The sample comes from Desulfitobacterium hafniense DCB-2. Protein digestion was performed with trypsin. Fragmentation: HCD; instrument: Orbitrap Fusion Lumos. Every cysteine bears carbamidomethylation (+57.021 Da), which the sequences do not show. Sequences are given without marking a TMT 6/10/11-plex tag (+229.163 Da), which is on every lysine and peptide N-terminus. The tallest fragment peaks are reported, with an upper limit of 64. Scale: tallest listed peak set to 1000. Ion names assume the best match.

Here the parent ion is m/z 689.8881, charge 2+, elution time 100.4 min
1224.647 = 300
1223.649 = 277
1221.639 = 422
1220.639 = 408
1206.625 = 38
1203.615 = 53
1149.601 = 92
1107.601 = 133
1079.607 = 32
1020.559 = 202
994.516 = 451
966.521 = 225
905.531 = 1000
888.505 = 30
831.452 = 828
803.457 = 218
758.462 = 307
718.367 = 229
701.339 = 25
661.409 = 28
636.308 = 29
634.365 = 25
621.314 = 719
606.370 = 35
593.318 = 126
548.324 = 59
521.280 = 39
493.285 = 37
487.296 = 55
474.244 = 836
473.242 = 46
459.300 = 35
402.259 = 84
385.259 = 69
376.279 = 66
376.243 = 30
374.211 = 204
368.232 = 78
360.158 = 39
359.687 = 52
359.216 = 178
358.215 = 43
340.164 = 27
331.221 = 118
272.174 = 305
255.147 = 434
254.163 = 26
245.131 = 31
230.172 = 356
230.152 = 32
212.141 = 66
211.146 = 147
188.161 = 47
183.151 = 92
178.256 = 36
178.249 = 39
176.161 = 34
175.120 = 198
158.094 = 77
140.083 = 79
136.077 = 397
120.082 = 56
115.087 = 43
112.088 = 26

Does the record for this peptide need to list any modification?
The answer is no.

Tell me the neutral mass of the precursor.
1377.762 Da. Working: subtract the proton mass 1.00728 from the m/z, then multiply by 2.

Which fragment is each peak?
y1 +R (175.120), y2 +P (272.174), y3 +L (385.259), y4 +Y (548.324), y5 +L (661.409), y6 +P (758.462), y7 +F (905.531), y8 +D (1020.559), b1 +E (359.216), b2 +D (474.244), b3 +F (621.314), b4 +P (718.367), b5 +L (831.452), b6 +Y (994.516), b7 +L (1107.601), y1-17 (158.094), y2-18 (254.163), y2-17 (255.147), y3-17 (368.232), y7-17 (888.505), a1 (331.221), a3 (593.318), a5 (803.457), a6 (966.521), a7 (1079.607), internal PL-28 (183.151), internal PL (211.146), internal FP (245.131), internal FPL (358.215), internal DFP (360.158), internal PLY (374.211), internal DFPL (473.242), internal PLYL (487.296), internal FPLY (521.280), imm. R-17 (112.088), imm. F (120.082), imm. Y (136.077), cleaved tag (230.172)

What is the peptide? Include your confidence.
EDFPLYLPR
Conf.: 99%

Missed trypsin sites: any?
There are none.

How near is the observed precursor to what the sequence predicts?
Theory gives m/z 689.8820; the error is then +8.8 ppm.

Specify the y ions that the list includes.
y1, y2, y3, y4, y5, y6, y7 and y8.